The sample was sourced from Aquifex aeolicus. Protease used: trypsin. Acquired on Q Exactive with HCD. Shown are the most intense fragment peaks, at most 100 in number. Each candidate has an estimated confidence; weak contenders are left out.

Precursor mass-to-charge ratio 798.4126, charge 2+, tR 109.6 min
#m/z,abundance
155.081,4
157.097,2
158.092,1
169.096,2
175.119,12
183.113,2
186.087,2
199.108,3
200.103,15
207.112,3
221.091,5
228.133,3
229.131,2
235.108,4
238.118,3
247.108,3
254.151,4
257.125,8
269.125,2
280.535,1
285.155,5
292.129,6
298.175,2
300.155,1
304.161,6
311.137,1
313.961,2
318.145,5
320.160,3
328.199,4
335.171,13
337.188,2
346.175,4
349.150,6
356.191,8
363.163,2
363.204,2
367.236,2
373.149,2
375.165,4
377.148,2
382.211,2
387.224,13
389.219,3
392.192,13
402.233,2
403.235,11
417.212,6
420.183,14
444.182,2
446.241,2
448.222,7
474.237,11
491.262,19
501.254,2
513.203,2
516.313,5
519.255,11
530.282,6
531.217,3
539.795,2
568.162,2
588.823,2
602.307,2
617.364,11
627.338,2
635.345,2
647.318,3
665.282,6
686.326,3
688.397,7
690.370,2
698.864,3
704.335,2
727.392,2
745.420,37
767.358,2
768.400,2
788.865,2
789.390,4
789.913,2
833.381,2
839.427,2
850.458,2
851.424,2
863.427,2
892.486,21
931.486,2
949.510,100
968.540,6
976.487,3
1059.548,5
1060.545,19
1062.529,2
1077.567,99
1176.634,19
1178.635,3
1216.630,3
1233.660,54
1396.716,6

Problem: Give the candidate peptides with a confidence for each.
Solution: AGAYGVQGFGATIVER [99%]

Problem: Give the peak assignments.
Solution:
- 157.10: internal GV
- 158.09: y1-NH3
- 175.12: y1
- 186.09: internal QG
- 200.10: b3
- 207.11: internal AY-CO
- 221.09: internal YG
- 228.13: internal VQ
- 235.11: internal AY
- 285.16: internal GVQ
- 292.13: internal GAY
- 304.16: y2
- 320.16: internal YGV
- 335.17: a4
- 349.15: internal GAYG
- 363.16: b4
- 392.19: a5
- 403.24: y3
- 420.18: b5
- 448.22: internal YGVQ
- 491.26: a6
- 516.31: y4
- 519.26: b6
- 530.28: y10-H2O^2
- 588.82: y11^2
- 617.36: y5
- 647.32: b7
- 686.33: b8-H2O
- 688.40: y6
- 698.86: y13^2
- 704.34: b8
- 745.42: y7
- 892.49: y8
- 949.51: y9
- 1059.55: y10-H2O
- 1060.55: y10-NH3
- 1077.57: y10
- 1176.63: y11
- 1216.63: y12-NH3
- 1233.66: y12
- 1396.72: y13

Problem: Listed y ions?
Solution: y1, y2, y3, y4, y5, y6, y7, y8, y9, y10, y11, y12 and y13.